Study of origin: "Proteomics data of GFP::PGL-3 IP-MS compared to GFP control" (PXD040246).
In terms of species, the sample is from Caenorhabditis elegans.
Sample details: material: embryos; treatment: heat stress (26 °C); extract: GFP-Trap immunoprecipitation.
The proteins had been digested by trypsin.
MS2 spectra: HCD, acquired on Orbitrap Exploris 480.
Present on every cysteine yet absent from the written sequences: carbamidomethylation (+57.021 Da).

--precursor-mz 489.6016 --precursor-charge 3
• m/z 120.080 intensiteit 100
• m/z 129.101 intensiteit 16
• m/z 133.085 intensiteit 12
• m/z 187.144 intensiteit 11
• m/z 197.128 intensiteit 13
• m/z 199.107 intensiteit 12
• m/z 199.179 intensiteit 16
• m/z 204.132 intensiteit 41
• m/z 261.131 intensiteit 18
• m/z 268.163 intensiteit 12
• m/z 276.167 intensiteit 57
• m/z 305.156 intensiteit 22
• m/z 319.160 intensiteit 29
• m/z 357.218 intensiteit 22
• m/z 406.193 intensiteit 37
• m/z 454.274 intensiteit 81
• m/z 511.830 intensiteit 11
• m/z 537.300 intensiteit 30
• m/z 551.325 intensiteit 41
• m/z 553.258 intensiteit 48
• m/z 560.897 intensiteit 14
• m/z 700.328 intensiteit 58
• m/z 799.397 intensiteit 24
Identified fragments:
204.132  y2
319.160  y3
406.193  y4
553.258  y5
700.328  y6
799.397  y7
357.218  b4
454.274  b5
129.101  y1-H2O
197.128  b2-H2O
268.163  b3-H2O
537.300  b6-H2O
187.144  a2
199.107  int(PT)
120.080  immonium F
Shortlist:
  ITAAPTLVFFSN[+0.9840]GK | 0.99
Modified residues: deamidation on N12
Theoretical neutral mass: 1465.7817 Da
Matched intensity: 74%
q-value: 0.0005
Protein: Glutaredoxin 3 (glrx-3, H2KZJ5)
Species: Caenorhabditis elegans
Order not shown by the fragments: I1-A4, T6-L7, G13-K14